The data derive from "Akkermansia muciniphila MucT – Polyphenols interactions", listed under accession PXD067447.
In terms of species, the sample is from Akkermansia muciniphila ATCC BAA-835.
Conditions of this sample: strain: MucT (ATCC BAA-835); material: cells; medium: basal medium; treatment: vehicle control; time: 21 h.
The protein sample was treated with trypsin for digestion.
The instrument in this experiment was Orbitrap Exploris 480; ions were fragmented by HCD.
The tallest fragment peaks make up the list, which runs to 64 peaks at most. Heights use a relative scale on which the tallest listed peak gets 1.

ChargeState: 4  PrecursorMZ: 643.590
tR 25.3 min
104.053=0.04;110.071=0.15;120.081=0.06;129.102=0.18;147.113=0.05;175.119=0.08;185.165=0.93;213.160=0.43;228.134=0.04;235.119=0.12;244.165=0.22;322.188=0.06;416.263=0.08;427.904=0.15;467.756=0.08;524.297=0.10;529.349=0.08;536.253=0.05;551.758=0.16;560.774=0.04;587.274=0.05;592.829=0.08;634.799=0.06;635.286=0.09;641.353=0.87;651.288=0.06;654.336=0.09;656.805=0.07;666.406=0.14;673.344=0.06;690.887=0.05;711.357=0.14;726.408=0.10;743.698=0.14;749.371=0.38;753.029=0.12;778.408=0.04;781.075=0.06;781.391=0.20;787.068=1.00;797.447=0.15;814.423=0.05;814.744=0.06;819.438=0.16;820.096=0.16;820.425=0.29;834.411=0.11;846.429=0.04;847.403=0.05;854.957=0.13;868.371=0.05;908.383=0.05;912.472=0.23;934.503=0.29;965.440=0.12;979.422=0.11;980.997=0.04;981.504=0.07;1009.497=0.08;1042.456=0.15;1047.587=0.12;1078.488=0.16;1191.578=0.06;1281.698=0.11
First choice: LVINNGHDAGEAVPHLHMHLLAGR, secure, 99%
PTMs: none; Monoisotopic mass: 2570.3288 Da; Bond coverage: 19 of 23; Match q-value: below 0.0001; Organism: Akkermansia muciniphila; Order not fixed by the main ion series: A9-E11, L21-G23
Ion assignments: 175.12 (y1) | 416.26 (y4) | 529.35 (y5) | 666.41 (y6) | 797.45 (y7) | 934.50 (y8) | 467.76 (y8^2+) | 1047.59 (y9) | 524.30 (y9^2+) | 592.83 (y10^2+) | 1281.70 (y11) | 641.35 (y11^2+) | 427.90 (y11^3+) | 690.89 (y12^2+) | 726.41 (y13^2+) | 854.96 (y16^2+) | 912.47 (y17^2+) | 981.00 (y18^2+) | 654.34 (y18^3+) | 673.34 (y19^3+) | 711.36 (y20^3+) | 749.37 (y21^3+) | 787.07 (y22^3+) | 820.10 (y23^3+) | 213.16 (b2) | 560.77 (b11^2+) | 1191.58 (b12) | 185.17 (a2) | 228.13 (int(IN)) | 235.12 (int(PH)) | 104.05 (imm. M) | 110.07 (imm. H) | 820.43 (y23^3+ 13C) | 981.50 (y18^2+ 13C)